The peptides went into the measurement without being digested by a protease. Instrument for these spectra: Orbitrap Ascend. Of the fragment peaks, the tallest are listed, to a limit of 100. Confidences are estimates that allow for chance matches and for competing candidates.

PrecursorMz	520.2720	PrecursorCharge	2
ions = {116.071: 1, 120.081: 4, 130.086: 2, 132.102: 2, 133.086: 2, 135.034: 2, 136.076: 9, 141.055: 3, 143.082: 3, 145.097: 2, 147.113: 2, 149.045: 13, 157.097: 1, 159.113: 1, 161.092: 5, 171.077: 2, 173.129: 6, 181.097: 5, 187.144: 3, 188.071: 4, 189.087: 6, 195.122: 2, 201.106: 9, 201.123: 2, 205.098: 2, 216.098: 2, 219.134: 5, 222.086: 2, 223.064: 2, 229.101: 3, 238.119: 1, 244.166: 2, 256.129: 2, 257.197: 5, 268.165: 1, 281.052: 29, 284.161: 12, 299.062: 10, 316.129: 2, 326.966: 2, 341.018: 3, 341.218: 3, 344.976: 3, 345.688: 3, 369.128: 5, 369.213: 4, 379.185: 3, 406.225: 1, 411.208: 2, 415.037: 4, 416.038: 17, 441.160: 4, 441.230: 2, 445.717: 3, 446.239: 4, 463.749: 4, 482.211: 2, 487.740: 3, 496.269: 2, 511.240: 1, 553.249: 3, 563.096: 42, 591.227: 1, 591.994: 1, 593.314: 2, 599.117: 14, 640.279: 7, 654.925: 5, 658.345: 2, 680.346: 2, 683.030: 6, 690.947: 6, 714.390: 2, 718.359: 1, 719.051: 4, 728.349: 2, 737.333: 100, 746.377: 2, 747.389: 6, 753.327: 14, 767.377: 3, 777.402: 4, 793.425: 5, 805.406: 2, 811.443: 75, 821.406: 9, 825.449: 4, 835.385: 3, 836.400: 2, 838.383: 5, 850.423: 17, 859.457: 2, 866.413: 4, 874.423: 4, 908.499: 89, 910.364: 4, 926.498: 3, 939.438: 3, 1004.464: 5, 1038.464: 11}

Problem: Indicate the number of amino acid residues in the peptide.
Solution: Its length is 10 residues.

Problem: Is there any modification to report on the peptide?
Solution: No, there is none to report.

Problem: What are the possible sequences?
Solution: MPPRGPGQSL
Confidence: confident
Alternative assignments: none close

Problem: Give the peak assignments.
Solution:
* 132.102 = y1
* 201.106 = a2
* 201.123 = y2-H2O
* 219.134 = y2
* 229.101 = b2
* 406.225 = y8++
* 411.208 = b8++
* 445.717 = b9-H2O++
* 446.239 = y9-NH3++
* 593.314 = int PRGPGQ
* 714.390 = y7
* 811.443 = y8
* 821.406 = b8
* 908.499 = y9

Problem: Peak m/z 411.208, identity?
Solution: The peak at m/z 411.208 belongs to b8++, i.e. the first 8 residues (MPPRGPGQ), charge 2+.